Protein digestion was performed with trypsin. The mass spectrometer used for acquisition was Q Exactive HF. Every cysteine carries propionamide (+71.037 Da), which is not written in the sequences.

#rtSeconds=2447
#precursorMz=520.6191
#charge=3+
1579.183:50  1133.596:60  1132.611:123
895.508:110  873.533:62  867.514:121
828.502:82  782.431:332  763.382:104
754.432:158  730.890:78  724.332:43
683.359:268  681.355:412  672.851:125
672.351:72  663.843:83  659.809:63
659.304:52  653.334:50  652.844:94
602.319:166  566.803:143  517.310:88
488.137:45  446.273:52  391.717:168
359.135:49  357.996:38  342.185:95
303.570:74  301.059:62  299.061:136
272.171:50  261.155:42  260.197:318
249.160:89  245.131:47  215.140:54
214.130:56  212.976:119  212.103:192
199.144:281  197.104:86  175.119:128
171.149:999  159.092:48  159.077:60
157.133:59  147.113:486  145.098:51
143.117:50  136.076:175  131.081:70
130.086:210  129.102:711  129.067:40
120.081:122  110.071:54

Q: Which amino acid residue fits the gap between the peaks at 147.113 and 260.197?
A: The gap comes to 113.084. The residue that fits is leucine or isoleucine (L/I), residue mass 113.084.

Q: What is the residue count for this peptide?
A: The peptide has 15 residues.

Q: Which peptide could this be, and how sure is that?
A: VVGTAGSDEKVAWLK 99%

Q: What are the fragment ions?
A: a2 (171.149), y1-H2O (129.102), y1 (147.113), y13++ (681.355), y2 (260.197), b2 (199.144), y1-NH3 (130.086), y11++ (602.319), y10++ (566.803), y12++ (652.844), y4 (517.310), y14++ (730.890), y13-H2O++ (672.351), int GT-CO (131.081), int GT (159.077), y3 (446.273), W immonium (159.092), int AG (129.067)